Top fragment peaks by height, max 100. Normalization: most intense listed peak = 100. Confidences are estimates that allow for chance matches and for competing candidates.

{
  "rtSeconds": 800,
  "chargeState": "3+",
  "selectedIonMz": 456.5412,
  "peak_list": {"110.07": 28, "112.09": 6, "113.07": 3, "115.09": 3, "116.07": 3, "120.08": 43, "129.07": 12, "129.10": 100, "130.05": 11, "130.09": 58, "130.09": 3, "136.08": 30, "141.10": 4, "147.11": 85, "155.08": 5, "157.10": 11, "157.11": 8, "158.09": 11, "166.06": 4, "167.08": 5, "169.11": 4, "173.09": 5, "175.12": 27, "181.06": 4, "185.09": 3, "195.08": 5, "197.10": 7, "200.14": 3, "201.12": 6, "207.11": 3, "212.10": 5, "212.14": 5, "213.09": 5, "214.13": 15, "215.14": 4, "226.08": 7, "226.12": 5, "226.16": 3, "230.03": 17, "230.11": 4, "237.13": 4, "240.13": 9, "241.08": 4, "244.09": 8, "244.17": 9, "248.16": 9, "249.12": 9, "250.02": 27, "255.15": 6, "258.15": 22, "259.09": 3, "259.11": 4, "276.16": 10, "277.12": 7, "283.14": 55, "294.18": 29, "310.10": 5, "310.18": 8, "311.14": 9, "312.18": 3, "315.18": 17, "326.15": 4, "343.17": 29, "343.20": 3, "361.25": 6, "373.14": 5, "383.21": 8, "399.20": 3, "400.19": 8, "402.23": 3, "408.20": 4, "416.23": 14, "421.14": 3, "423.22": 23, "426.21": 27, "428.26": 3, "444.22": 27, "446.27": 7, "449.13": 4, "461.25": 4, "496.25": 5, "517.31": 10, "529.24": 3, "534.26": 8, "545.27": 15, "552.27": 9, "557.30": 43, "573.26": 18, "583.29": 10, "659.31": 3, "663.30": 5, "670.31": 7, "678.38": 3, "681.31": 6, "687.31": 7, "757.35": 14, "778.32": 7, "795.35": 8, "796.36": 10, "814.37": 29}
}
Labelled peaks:
  147.11 y1 +K
  276.16 y2 +E
  423.22 y3 +F
  552.27 y4 +E
  681.31 y5 +E
  795.35 y6 +N
  214.13 b2 +RG
  343.17 b3 +E
  444.22 b4 +T
  573.26 b5 +E
  687.31 b6 +N
  129.10 y1-H2O
  130.09 y1-NH3
  258.15 y2-H2O
  534.26 y4-H2O
  663.30 y5-H2O
  778.32 y6-NH3
  197.10 b2-NH3
  326.15 b3-NH3
  426.21 b4-H2O
  315.18 a3
  416.23 a4
  545.27 a5
  659.31 a6
  373.14 int(ENE)
  112.09 R-NH3 immonium
  120.08 F immonium
Putative peptide: RGETENEEFEK (prob. 99%)
Modifications: none | Calculated mass: 1366.6001 Da | Mass error: +1.2 ppm | Share of listed intensity explained: 47% | From protein: Caldesmon 1 (Cald1, E9QA15) | Protein positions: 519-529 | Order not fixed by the main ion series: R1-G2
Likely co-fragmented peptide: VGSSSSSFR (2+), giving b2 157.10, y1 175.12, y4 496.25, y5 583.29, y6 670.31, y7 757.35, y8 814.37

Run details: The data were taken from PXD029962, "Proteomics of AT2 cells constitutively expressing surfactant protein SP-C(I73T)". Sample: Mus musculus. Sample details: strain: C57BL/6J; material: isolated lung alveolar type 2 cells; genotype: Sftpc I73T knock-in with Emc3 deletion in AT2 cells (I73T/CreERT;Emc3 flox/flox). Proteins were cut into peptides with trypsin. Fragmentation: HCD; instrument: Q Exactive HF.